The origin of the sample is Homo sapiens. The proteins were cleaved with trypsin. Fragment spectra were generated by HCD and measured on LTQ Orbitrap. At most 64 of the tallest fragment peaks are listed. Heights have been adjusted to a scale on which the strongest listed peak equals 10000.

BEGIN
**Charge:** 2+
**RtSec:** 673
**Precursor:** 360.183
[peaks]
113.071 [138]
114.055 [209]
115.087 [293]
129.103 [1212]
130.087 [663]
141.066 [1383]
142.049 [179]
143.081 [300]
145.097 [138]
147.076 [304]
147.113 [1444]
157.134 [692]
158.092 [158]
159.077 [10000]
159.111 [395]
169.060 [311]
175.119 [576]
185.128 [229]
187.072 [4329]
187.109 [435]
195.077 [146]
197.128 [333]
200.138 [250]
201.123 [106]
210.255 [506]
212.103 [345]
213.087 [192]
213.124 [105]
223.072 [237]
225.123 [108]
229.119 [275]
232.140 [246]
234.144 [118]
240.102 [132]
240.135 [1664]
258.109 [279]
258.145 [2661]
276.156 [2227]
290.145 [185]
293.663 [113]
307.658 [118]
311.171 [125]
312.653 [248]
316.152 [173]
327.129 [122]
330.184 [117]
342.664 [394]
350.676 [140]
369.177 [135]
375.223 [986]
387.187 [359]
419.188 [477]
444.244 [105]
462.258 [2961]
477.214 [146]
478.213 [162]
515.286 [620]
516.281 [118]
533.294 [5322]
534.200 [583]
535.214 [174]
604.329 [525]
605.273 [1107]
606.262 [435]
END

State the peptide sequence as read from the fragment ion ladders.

With a charge of 2+, the precursor at m/z 360.183 amounts to 718.351 Da as a neutral molecule.

Here is the y series, read from the C-terminus and starting from water plus a proton (19.018):
y1 147.113: +128.095 = K
y2 276.156: +129.043 = E
y3 375.223: +99.067 = V
y4 462.258: +87.035 = S
y5 533.294: +71.036 = A
y6 604.329: +71.035 = A
Going from the last y ion to the whole peptide (MH+): 115.03 = D

b series read N-terminus first; origin at a proton (1.007):
b(n) 187.072: +186.065 = a gap, perhaps W, or A + D, or E + G
b(n) 258.109: +71.037 = A

The matching sequence is DAASVEK, which has a calculated mass of 718.350 Da.

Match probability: 99%
Interpreted peaks:
- a2, 159.077
- y5, 533.294
- b2, 187.072
- y4, 462.258
- y2-18, 258.145
- y2, 276.156
- y1, 147.113
- y1-18, 129.103
- y3, 375.223
- y1-17, 130.087
- y5-18, 515.286
- y6, 604.329
- int. SV, 187.109
- int. SV-28, 159.111
- int. ASVE, 387.187
- b2-18, 169.060
- int. AA, 143.081
- int. AA-28, 115.087
- b3, 258.109
- int. VE, 229.119
- int. SVE, 316.152
- b4-18, 327.129
- y6-18^2, 293.663
- int. VE-28, 201.123
- y4-18, 444.244